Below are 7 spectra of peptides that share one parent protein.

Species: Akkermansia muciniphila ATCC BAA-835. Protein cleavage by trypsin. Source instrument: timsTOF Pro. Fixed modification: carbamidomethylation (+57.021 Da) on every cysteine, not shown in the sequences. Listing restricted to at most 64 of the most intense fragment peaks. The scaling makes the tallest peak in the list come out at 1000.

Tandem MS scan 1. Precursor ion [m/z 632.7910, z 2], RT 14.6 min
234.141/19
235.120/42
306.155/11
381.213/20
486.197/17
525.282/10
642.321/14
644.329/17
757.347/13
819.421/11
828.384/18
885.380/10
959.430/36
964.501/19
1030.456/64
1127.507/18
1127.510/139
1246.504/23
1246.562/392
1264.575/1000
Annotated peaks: 234.141 is y2 +SK, 381.213 is y3 +F, 642.321 is y5 +FN, 757.347 is y6 +D, 828.384 is y7 +A, 959.430 is y8 +M, 1030.456 is y9 +A, 1127.510 is y10 +P, 235.120 is b2 +HP, 306.155 is b3 +A, 1264.575 is precursor
First choice: HPAMADFNFSK
Chance of being right: 0.99

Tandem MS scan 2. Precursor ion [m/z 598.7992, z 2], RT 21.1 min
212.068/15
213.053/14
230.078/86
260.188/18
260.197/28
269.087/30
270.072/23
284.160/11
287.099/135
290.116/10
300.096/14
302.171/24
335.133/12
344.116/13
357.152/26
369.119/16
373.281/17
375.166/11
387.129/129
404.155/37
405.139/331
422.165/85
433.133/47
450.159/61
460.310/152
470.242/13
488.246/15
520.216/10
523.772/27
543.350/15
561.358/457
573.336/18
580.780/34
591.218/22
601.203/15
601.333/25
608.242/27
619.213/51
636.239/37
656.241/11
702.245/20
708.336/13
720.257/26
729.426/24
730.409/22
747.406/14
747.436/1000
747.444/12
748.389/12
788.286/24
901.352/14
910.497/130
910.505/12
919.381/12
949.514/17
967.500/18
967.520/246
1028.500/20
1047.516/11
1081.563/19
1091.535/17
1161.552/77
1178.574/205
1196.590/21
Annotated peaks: 260.197 is y2 +LK, 373.281 is y3 +L, 460.310 is y4 +S, 561.358 is y5 +T, 747.436 is y6 +W, 910.505 is y7 +Y, 967.520 is y8 +G, 1081.563 is y9 +N, 230.078 is b2 +DN, 287.099 is b3 +G, 450.159 is b4 +Y, 636.239 is b5 +W, 543.350 is y5-H2O, 729.426 is y6-H2O, 730.409 is y6-NH3, 949.514 is y8-H2O, 212.068 is b2-H2O, 213.053 is b2-NH3, 269.087 is b3-H2O, 270.072 is b3-NH3, 433.133 is b4-NH3, 619.213 is b5-NH3, 720.257 is b6-NH3, 919.381 is b8-H2O, 422.165 is a4, 608.242 is a5, 1196.590 is precursor, 284.160 is TSL-H2O internal, 302.171 is TSL internal, 335.133 is NGY internal, 357.152 is WTS-H2O internal, 375.166 is WTS internal, 488.246 is WTSL internal
First choice: DNGYWTSLLK
Chance of being right: 0.99

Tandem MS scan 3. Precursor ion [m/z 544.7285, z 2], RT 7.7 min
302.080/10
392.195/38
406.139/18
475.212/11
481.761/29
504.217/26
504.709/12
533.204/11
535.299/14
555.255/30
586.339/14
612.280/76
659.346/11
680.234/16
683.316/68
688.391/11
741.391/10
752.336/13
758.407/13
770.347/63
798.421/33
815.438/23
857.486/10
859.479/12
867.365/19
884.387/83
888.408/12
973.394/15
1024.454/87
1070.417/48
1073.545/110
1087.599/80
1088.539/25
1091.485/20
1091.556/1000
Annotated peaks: 392.195 is y4, 555.255 is y5 +Y, 612.280 is y6 +G, 683.316 is y7 +A, 770.347 is y8 +S, 884.387 is y9 +N, 406.139 is b4, 752.336 is y8-H2O, 867.365 is y9-NH3, 302.080 is b3-NH3, 680.234 is b7-NH3
First choice: GM(+15.99)NSAGYGMGK
Chance of being right: 0.99

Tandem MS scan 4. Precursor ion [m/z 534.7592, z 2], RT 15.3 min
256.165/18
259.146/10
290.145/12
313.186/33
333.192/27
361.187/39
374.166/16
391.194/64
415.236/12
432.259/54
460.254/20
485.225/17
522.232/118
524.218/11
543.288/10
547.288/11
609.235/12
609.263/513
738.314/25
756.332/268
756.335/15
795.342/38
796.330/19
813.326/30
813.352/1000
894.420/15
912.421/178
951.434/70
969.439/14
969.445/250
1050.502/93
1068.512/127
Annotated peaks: 290.145 is y2 +DR, 391.194 is y3 +T, 522.232 is y4 +M, 609.263 is y5 +S, 756.335 is y6 +F, 813.352 is y7 +G, 912.421 is y8 +V, 969.445 is y9 +G, 485.225 is y9++, 256.165 is b3 +VGV, 313.186 is b4 +G, 460.254 is b5 +F, 547.288 is b6 +S, 374.166 is y3-NH3, 738.314 is y6-H2O, 795.342 is y7-H2O, 796.330 is y7-NH3, 951.434 is y9-H2O, 432.259 is a5, 1068.512 is precursor, 361.187 is GVGF internal
First choice: VGVGFSMTDR
Chance of being right: 0.99

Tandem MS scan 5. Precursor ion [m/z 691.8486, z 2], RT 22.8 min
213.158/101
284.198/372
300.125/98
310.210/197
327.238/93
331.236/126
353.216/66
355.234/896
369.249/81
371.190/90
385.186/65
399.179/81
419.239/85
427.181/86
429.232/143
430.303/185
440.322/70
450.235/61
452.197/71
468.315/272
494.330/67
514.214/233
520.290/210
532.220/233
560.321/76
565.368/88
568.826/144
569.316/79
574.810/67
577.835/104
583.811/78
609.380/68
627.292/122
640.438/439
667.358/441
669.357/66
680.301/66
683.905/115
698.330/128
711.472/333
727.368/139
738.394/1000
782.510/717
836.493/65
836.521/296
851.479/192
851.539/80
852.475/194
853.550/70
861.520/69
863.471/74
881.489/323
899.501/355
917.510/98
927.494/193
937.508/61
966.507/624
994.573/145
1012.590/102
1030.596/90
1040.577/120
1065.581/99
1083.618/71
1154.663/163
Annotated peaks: 419.239 is y3 +IMR, 520.290 is y4 +T, 667.358 is y5 +F, 738.394 is y6 +A, 851.479 is y7 +L, 966.507 is y8 +D, 1065.581 is y9 +V, 583.811 is y10++ +T, 532.220 is b5, 574.810 is y10-H2O++, 514.214 is b5-H2O, 627.292 is b6-H2O, 698.330 is b7-H2O, 429.232 is TVDL internal, 852.475 is y7 13C
First choice: ESTVDLAFTIMR
Chance of being right: 0.99

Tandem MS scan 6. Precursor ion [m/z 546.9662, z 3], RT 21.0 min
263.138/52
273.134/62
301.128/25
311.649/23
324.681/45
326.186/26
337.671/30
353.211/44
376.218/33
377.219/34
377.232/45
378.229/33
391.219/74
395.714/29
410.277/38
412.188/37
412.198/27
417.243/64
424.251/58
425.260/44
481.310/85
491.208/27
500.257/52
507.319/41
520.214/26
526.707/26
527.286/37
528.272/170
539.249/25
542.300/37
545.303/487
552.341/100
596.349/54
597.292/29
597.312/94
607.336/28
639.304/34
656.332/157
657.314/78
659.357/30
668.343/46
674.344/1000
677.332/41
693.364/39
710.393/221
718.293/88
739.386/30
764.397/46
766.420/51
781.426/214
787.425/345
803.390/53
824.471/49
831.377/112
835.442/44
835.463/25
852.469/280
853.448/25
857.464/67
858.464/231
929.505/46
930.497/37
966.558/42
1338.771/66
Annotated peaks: 417.243 is y3 +ELR, 545.303 is y4 +Q, 674.344 is y5 +E, 337.671 is y5++, 787.425 is y6 +I, 858.464 is y7 +A, 929.505 is y8 +A, 1338.771 is y12, 301.128 is b2 +NW, 597.312 is b5 +KPA, 710.393 is b6 +L, 781.426 is b7 +A, 391.219 is b7++, 852.469 is b8 +A, 527.286 is y4-H2O, 528.272 is y4-NH3, 656.332 is y5-H2O, 657.314 is y5-NH3, 412.198 is b3-NH3, 693.364 is b6-NH3, 764.397 is b7-NH3, 835.442 is b8-NH3, 273.134 is a2, 824.471 is a8, 410.277 is KPAL internal, 424.251 is PALAA internal
First choice: NWKPALAAIEQELR
Chance of being right: 0.99

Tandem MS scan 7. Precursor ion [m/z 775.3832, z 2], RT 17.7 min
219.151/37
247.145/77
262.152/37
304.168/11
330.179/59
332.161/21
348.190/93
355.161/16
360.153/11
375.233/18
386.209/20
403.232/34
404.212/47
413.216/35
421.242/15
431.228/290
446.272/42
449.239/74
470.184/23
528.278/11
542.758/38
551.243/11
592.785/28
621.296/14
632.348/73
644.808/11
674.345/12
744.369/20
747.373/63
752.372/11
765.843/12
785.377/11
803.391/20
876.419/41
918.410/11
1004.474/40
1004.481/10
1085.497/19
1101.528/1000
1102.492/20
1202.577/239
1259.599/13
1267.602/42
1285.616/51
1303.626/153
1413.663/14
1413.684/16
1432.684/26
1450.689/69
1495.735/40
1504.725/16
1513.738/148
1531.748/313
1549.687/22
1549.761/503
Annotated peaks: 262.152 is y2 +SR, 375.233 is y3 +I, 446.272 is y4 +A, 632.348 is y5 +W, 747.373 is y6 +D, 876.419 is y7 +E, 1004.481 is y8 +Q, 1101.528 is y9 +P, 1202.577 is y10 +T, 1303.626 is y11 +T, 1450.689 is y12 +F, 247.145 is b2 +VF, 348.190 is b3 +T, 449.239 is b4 +T, 674.345 is b6 +PQ, 803.391 is b7 +E, 918.410 is b8 +D, 542.758 is y9-NH3++, 592.785 is y10-H2O++, 1285.616 is y11-H2O, 1432.684 is y12-H2O, 330.179 is b3-H2O, 431.228 is b4-H2O, 528.278 is b5-H2O, 785.377 is b7-H2O, 219.151 is a2, 421.242 is a4, 1549.761 is precursor, 355.161 is PQE internal, 470.184 is PQED internal
First choice: VFTTPQEDWAISR
Chance of being right: 0.99

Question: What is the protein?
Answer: Peptidase M16 domain protein (Amuc_0576, B2UPD6).

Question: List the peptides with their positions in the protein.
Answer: ESTVDLAFTIMR (112-123), NWKPALAAIEQELR (336-349), VFTTPQEDWAISR (400-412), VGVGFSMTDR (570-579), HPAMADFNFSK (719-729), DNGYWTSLLK (853-862), GMNSAGYGMGK (1320-1330).

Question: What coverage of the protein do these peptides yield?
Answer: That is 81 of 1442 residues, so 6%.